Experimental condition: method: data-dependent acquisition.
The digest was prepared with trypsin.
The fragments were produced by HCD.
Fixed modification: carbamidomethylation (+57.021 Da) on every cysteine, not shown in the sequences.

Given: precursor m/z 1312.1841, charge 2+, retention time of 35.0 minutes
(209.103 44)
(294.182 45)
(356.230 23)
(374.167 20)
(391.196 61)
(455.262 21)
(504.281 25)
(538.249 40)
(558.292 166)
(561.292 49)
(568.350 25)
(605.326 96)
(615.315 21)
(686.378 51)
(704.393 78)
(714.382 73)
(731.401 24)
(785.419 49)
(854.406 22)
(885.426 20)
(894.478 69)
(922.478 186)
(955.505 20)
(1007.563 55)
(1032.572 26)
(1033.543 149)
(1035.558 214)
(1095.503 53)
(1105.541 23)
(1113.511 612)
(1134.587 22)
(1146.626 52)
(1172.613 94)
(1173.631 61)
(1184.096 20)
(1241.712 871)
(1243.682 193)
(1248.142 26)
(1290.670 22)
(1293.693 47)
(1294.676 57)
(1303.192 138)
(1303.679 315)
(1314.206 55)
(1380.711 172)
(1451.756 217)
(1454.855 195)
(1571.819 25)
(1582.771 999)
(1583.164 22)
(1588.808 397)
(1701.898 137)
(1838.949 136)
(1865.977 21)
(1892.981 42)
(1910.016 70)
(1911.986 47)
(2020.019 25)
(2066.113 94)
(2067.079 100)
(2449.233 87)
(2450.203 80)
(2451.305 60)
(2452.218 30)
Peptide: KQVSDGVAHIHASFNNTIVTITDR [near certain, 99%]
Modified residues: none | Calculated mass: 2622.3514 Da | Mass error: +0.9 ppm | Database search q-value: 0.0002
Fragment ions: int AH 209.103, b3 356.230, y3-NH3 374.167, y3 391.196, y4 504.281, b5 558.292, y5 605.326, b6 615.315, y6-H2O 686.378, y6 704.393, b7 714.382, b8 785.419, a9 894.478, b9 922.478, y17++ 955.505, a10 1007.563, y9 1032.572, y19++ 1033.543, b10 1035.558, y21++ 1134.587, y10 1146.626, b11 1172.613, y22++ 1184.096, y23++ 1248.142, y11 1293.693, p-H2O++ 1303.192, p-NH3++ 1303.679, y12 1380.711, y13 1451.756, y14 1588.808, y15 1701.898, y16 1838.949, y17-NH3 1892.981, y17 1910.016, y19 2066.113, b23 2449.233